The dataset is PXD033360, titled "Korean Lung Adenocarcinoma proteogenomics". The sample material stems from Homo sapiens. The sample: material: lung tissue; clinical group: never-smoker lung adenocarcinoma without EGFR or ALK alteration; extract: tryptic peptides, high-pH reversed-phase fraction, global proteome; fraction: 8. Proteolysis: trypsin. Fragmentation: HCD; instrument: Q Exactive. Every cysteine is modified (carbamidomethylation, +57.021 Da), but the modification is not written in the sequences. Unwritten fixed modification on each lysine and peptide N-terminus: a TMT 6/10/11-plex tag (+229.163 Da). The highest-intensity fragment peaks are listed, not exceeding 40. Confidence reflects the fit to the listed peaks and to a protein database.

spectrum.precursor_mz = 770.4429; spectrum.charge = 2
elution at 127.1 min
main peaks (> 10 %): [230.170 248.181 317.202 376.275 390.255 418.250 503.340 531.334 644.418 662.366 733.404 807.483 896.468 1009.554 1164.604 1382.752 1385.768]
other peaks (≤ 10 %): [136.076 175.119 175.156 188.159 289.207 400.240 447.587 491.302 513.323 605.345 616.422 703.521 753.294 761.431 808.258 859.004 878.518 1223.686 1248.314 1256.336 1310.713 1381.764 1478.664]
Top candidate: STILYAGNDK
ID confidence: 99%
Calculated monoisotopic mass: 1538.8710 Da
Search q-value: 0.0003
Fragment assignments:
ion	m/z
y1	376.275
y2	491.302
y3	605.345
y4	662.366
y5	733.404
y6	896.468
y7	1009.554
y9	1223.686
b1	317.202
b2	418.250
b3	531.334
b4	644.418
b5	807.483
b6	878.518
b9	1164.604
b2-18	400.240
b3-18	513.323
a1	289.207
a2	390.255
a3	503.340
a4	616.422
precursor-18^2	761.431
immonium Y	136.076
tag ion	230.170